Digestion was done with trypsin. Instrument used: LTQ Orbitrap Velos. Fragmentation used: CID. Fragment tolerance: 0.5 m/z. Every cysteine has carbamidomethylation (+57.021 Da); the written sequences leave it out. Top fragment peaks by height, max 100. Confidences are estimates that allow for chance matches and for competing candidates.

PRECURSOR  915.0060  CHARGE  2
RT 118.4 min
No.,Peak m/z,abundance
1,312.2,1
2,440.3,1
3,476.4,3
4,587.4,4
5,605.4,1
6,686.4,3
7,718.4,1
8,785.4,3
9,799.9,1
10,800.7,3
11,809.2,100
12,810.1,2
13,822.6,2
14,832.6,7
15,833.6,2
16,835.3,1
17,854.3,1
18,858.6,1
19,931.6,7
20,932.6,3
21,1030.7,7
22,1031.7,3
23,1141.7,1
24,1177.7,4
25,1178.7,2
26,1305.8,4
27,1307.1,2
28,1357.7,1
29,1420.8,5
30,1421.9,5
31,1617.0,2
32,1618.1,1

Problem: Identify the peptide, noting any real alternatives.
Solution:
  LVPVDQFVVNLETDLK: near certain, 99%

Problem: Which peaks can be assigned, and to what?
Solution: 476.4 y4, 587.4 y5-H2O, 605.4 y5, 718.4 y6, 809.2 y14 2+, 832.6 y7, 833.6 y7 13C, 931.6 y8, 932.6 y8 13C, 1030.7 y9, 1031.7 y9 13C, 1177.7 y10, 1178.7 y10 13C, 1305.8 y11, 1420.8 y12, 1421.9 y12 13C